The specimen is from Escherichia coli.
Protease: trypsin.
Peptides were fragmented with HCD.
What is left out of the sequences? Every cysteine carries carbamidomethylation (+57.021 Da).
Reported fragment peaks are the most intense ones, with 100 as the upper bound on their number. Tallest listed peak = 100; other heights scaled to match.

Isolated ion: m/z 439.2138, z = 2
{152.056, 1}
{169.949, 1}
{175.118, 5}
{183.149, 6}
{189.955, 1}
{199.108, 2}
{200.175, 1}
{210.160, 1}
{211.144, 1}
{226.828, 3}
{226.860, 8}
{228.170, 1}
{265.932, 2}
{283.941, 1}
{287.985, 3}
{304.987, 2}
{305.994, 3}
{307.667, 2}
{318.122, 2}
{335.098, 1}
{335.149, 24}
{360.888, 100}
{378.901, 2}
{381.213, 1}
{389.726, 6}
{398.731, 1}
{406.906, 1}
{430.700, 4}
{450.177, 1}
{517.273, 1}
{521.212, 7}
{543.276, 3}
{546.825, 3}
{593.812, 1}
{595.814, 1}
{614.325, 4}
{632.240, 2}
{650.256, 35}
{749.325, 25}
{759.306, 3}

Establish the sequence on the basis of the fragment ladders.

Precursor (2+) at m/z 439.2138: neutral mass 876.413 Da.

y ladder as read from the C-terminus, with water plus a proton (19.018) as the base:
y1 175.118: +156.100 = R
y2 335.149: +160.031 = C(+57.02)
y3 450.177: +115.028 = D
y4 521.212: +71.035 = A
y5 650.256: +129.044 = E
y6 749.325: +99.069 = V
From the final y ion to the full peptide (MH+): 128.10 = K

In the b series, reading runs from the N-terminus and begins at a proton (1.007):
b2 228.170: +227.163 = a gap that could be K + V
b(n) 543.276: +315.106 = a gap that could be E + W
Mass difference, last b ion to MH+ minus H2O: 316.13 = a gap that could be C(+57.02) + R

KVEADCR is the matched peptide, and its calculated mass is 876.412 Da.

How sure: 0.99
Assigned peaks: {"175.118": "y1", "200.175": "a2", "210.160": "b2-H2O", "211.144": "b2-NH3", "228.170": "b2", "318.122": "y2-NH3", "335.149": "y2", "430.700": "parent-NH3 2+", "450.177": "y3", "521.212": "y4", "543.276": "b5", "632.240": "y5-H2O", "650.256": "y5", "749.325": "y6"}